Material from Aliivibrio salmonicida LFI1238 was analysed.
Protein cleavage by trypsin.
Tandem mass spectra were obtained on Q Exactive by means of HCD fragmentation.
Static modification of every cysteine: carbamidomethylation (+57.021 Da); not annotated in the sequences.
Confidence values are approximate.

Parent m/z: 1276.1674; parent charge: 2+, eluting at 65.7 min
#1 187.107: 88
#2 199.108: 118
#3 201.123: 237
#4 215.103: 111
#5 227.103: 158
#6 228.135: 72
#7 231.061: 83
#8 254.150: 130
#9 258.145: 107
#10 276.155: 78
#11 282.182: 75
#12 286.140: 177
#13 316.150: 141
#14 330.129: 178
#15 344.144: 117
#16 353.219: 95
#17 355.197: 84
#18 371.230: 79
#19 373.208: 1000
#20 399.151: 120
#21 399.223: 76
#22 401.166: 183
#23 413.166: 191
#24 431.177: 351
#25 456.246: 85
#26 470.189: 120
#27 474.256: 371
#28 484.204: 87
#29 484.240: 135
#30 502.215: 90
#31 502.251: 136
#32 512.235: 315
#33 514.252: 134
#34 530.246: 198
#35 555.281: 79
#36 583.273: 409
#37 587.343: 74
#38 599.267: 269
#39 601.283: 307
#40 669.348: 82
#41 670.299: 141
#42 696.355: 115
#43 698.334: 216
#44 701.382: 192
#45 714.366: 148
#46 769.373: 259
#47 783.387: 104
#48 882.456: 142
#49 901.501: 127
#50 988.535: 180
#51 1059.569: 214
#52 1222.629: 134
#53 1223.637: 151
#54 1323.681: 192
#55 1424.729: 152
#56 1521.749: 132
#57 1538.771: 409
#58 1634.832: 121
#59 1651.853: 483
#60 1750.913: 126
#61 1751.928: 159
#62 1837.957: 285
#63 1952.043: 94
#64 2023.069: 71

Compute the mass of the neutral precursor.
The expression (m/z − 1.00728) × 2 evaluates to 2550.320 Da.

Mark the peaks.
* 276.155 = y2
* 373.208 = y3
* 474.256 = y4
* 587.343 = y5
* 701.382 = y6
* 901.501 = y8
* 988.535 = y9
* 1059.569 = y10
* 1222.629 = y11
* 1323.681 = y12
* 1424.729 = y13
* 1538.771 = y14
* 1651.853 = y15
* 1750.913 = y16
* 1837.957 = y17
* 201.123 = b2
* 316.150 = b3
* 431.177 = b4
* 530.246 = b5
* 601.283 = b6
* 714.366 = b7
* 258.145 = y2-H2O
* 355.197 = y3-H2O
* 456.246 = y4-H2O
* 1521.749 = y14-NH3
* 1634.832 = y15-NH3
* 1223.637 = y23-H2O++
* 413.166 = b4-H2O
* 512.235 = b5-H2O
* 583.273 = b6-H2O
* 696.355 = b7-H2O
* 783.387 = b8-H2O
* 882.456 = b9-H2O
* 502.251 = a5
* 187.107 = internal SV
* 199.108 = internal TP
* 215.103 = internal DV
* 227.103 = internal PE
* 228.135 = internal IN
* 231.061 = internal DD
* 286.140 = internal DVA
* 330.129 = internal DDV
* 344.144 = internal LDD
* 371.230 = internal VALS
* 399.223 = internal DVAL
* 401.166 = internal DDVA
* 1751.928 = y16 isotope

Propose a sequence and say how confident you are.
{"SLDDVALSVINTTYASSLNLTPEK": "very high, 99%"}

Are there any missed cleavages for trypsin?
No missed sites.

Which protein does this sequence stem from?
Lipoprotein (metQ, B6EHZ4), residues 190 to 213.

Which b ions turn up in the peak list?
b2, b3, b4, b5, b6 and b7.